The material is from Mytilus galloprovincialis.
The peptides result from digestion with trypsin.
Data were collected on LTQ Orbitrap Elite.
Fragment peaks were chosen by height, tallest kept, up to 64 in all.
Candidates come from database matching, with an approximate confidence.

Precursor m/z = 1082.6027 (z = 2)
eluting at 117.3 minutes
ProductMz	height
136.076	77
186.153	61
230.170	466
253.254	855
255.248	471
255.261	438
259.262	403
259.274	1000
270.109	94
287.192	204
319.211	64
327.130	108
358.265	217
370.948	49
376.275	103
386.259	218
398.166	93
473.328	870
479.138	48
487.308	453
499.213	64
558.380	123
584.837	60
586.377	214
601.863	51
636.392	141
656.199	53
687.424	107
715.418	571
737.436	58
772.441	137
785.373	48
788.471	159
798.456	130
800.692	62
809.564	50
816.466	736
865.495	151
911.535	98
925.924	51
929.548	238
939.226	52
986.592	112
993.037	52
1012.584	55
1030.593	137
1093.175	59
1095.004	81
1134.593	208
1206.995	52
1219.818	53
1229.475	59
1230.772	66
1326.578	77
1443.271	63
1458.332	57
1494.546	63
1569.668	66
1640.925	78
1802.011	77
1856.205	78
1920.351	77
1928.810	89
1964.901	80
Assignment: [TMT6plex]-GVTVETITPGDGATYPK[TMT6plex] (0.99)
Modified residues: a TMT 6/10/11-plex tag on the N-terminus and a TMT 6/10/11-plex tag on K17; Calculated monoisotopic mass: 2163.1829 Da; Intensity explained: 54%; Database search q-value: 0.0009; Measured neutral mass: 2163.191 Da; Order not fixed by the main ion series: P9-D11, G12-A13
Assigned peaks: {"y1": 376.275, "y2": 473.328, "y3": 636.392, "y4": 737.436, "y6": 865.495, "y9": 1134.593, "b1": 287.192, "b2": 386.259, "b3": 487.308, "b4": 586.377, "b5": 715.418, "b6": 816.466, "b7": 929.548, "b8": 1030.593, "b6-H2O": 798.456, "b7-H2O": 911.535, "b8-H2O": 1012.584, "a2": 358.265, "a4": 558.380, "a5": 687.424, "a6": 788.471, "PGD internal": 270.109, "PGDG internal": 327.130, "PGDGA internal": 398.166, "PGDGAT internal": 499.213, "immonium Y": 136.076, "cleaved tag": 230.170}